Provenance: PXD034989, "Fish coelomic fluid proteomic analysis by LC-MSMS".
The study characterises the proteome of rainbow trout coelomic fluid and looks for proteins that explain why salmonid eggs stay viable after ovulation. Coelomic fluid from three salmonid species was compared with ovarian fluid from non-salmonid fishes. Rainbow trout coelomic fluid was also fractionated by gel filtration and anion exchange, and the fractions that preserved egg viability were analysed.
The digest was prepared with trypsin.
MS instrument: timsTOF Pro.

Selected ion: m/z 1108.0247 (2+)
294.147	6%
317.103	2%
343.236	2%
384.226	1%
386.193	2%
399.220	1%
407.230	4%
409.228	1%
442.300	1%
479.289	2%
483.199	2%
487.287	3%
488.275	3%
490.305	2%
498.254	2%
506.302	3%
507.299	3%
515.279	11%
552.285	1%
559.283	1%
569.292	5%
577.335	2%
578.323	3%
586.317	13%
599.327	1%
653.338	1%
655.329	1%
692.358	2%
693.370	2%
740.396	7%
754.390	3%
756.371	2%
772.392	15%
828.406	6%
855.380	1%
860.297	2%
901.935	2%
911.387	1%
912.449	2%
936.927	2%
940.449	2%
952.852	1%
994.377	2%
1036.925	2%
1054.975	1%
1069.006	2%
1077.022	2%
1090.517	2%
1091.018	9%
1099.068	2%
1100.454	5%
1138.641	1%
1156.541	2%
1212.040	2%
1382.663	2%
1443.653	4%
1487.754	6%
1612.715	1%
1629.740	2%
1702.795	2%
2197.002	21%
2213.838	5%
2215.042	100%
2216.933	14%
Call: VTTNVAWGTEC(cam)QQYAVIM(ox)K
Probability: 99%
Modifications: carbamidomethylation on C11 and oxidation on M18; Calculated monoisotopic mass: 2214.0449 Da; Bonds covered: 9 of 18; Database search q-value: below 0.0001; Measured neutral mass: 2214.035 Da
Ion assignments: 2215.042 = prec+, 772.392 = b7+, 586.317 = b6+, 515.279 = b5+, 740.396 = y6+, 294.147 = y2+, 569.292 = b6-NH3+, 1443.653 = y12+, 407.230 = y3+, 754.390 = b7-H2O+, 487.287 = a5+, 506.302 = y4+, 577.335 = y5+, 498.254 = b5-NH3+, 1156.541 = y9+, 912.449 = b9-H2O+, 1629.740 = y13+, 1612.715 = y13-NH3+, 442.300 = y4-CH4SO+